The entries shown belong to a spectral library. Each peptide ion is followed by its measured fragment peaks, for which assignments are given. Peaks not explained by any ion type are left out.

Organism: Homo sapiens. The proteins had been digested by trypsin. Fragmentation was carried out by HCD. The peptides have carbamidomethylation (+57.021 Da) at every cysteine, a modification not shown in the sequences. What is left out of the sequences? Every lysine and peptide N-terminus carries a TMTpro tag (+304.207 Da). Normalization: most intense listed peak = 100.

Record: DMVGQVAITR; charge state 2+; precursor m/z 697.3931
```
112.087 : 7.1% <immonium R-NH3>
158.092 : 7.0% <y1-NH3>
175.118 : 46.1% <y1>
259.140 : 15.3% <y2-NH3>
276.166 : 10.6% <y2>
285.155 : 7.0% <int VGQ>
305.214 : 11.4% <cleaved tag>
356.191 : 5.9% <int GQVA>
372.222 : 4.5% <y3-NH3>
389.250 : 4.9% <y3>
420.243 : 31.3% <b1>
460.287 : 11.7% <y4>
551.283 : 21.3% <b2>
559.355 : 8.3% <y5>
650.351 : 24.1% <b3>
688.386 : 4.8% <precursor-H2O 2+>
707.370 : 9.7% <b4>
744.434 : 18.9% <y7>
807.436 : 4.3% <a5>
835.430 : 49.6% <b5>
843.503 : 12.9% <y8>
934.499 : 16.0% <b6>
974.542 : 100.0% <y9>
1005.536 : 20.0% <b7>
```
P(correct): 0.99

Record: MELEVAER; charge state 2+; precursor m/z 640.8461
```
112.087 : 15.7% <immonium R-NH3>
158.092 : 13.9% <y1-NH3>
175.119 : 100.0% <y1>
287.134 : 10.3% <y2-NH3>
305.216 : 35.5% <cleaved tag>
358.170 : 10.4% <y3-NH3>
372.175 : 8.1% <int ELE>
375.196 : 12.5% <y3>
408.261 : 11.8% <a1>
436.257 : 27.1% <b1>
474.266 : 41.7% <y4>
565.299 : 28.7% <b2>
603.305 : 7.5% <y5>
678.383 : 32.1% <b3>
716.394 : 33.5% <y6>
779.431 : 6.1% <a4>
807.424 : 64.2% <b4>
906.494 : 15.2% <b5>
977.521 : 9.5% <b6>
```
P(correct): 0.99

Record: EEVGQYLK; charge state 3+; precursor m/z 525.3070
```
136.075 : 100.0% <immonium Y>
186.087 : 12.2% <int GQ>
305.216 : 9.4% <cleaved tag>
434.257 : 15.3% <b1>
451.321 : 89.3% <y1>
535.306 : 7.5% <a2>
545.290 : 2.6% <b2-H2O>
563.299 : 64.0% <b2>
564.404 : 43.3% <y2>
634.375 : 8.6% <a3>
662.367 : 32.8% <b3>
719.388 : 23.9% <b4>
727.466 : 12.6% <y3>
819.452 : 9.3% <a5>
847.448 : 30.8% <b5>
1010.505 : 3.3% <b6>
```
P(correct): 0.99

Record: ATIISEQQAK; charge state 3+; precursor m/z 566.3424
```
183.113 : 5.0% <int IS-H2O>
189.087 : 12.2% <int SE-CO>
199.071 : 4.7% <int SE-H2O>
201.123 : 2.0% <int IS>
217.082 : 14.7% <int SE>
240.098 : 21.7% <int EQ-H2O>
257.124 : 5.7% <int QQ>
258.108 : 3.1% <int EQ>
305.215 : 10.3% <cleaved tag>
327.129 : 2.7% <int SEQ-H2O>
345.139 : 4.2% <int SEQ>
376.253 : 16.5% <b1>
449.304 : 2.0% <a2>
451.321 : 71.5% <y1>
459.289 : 9.4% <b2-H2O>
477.300 : 56.9% <b2>
522.357 : 59.8% <y2>
562.389 : 15.0% <a3>
572.373 : 13.4% <b3-H2O>
590.383 : 100.0% <b3>
632.403 : 4.4% <y3-H2O>
633.389 : 12.7% <y3-NH3>
650.416 : 18.3% <y3>
675.471 : 4.6% <a4>
703.467 : 39.9% <b4>
761.446 : 8.1% <y4-NH3>
772.488 : 19.4% <b5-H2O>
778.473 : 3.7% <y4>
790.498 : 18.4% <b5>
891.549 : 3.0% <a6>
901.531 : 5.3% <b6-H2O>
919.542 : 7.9% <b6>
1047.604 : 2.8% <b7>
```
P(correct): 0.99